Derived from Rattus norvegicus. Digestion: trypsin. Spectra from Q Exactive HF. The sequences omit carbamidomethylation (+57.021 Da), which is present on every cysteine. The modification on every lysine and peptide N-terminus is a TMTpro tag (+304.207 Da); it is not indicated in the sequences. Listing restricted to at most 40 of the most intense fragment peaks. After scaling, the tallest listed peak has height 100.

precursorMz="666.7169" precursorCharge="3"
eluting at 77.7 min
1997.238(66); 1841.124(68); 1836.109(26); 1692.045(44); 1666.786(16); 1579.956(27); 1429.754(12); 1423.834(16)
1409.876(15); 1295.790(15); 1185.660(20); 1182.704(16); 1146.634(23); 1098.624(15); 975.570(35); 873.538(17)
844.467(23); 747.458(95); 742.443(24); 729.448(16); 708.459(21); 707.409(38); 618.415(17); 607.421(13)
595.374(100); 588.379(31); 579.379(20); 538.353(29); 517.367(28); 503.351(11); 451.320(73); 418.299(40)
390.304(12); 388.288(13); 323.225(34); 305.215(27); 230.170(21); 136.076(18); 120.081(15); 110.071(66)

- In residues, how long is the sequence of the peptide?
  Residues: 14.

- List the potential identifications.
  LVTEVENGGSLGSK (prob. 0.99)

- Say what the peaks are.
  intact tag: 305.22
a1: 390.30
b1: 418.30
y1: 451.32
b2: 517.37
y2: 538.35
y3: 595.37
b3: 618.42
y4: 708.46
b4-H2O: 729.45
b4: 747.46
b6: 975.57
b8: 1146.63

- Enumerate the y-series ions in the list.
  y1, y2, y3 and y4.